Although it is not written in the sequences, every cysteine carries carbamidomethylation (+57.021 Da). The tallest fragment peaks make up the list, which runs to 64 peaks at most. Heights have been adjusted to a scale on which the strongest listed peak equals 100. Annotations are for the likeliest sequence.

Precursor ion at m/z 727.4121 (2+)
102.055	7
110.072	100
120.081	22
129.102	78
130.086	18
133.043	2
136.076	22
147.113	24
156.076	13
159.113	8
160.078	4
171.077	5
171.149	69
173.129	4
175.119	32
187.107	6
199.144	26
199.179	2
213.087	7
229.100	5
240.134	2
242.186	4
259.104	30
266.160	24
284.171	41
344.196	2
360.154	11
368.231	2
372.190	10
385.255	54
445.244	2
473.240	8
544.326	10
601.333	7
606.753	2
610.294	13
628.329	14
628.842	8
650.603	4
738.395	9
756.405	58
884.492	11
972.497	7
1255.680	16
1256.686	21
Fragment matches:
147.11 → y1 +K
284.17 → y2 +H
544.33 → y4 +FL
756.41 → y6 +PD
884.49 → y7 +K
1255.68 → y11
199.14 → b2 +VV
129.10 → y1-18
130.09 → y1-17
266.16 → y2-18
738.40 → y6-18
171.15 → a2
159.11 → VS-28 internal
187.11 → VS internal
213.09 → PD internal
242.19 → LK internal
259.10 → SGN internal
360.15 → PDF internal
372.19 → SGNL internal
473.24 → PDFL internal
610.29 → PDFLH internal
110.07 → H immonium
120.08 → F immonium
1256.69 → y11 M+1
Rank 1: VVSGNLKPDFLHK, almost certain, 99%
PTMs: none
Molecular formula: C67H108N18O18
Calculated mass: 1452.8089 Da
Precursor error: +0.5 ppm
Observed mass: 1452.810 Da
Stretches of unproven order: S3-L6, P8-D9, F10-L11

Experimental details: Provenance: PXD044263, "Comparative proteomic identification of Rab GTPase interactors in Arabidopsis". Taxonomy: Arabidopsis thaliana. The sample: strain: Col-0; material: roots; treatment: naphthyl acetic acid; dose: 5 µM; time: 3 days after treatment (17 days growth); medium: 0.3x Murashige and Skoog, 1% sucrose, liquid; extract: anti-GFP co-immunoprecipitation of crosslinked microsomes. Proteolysis was carried out with trypsin. The mass spectrometer used for acquisition was Q Exactive.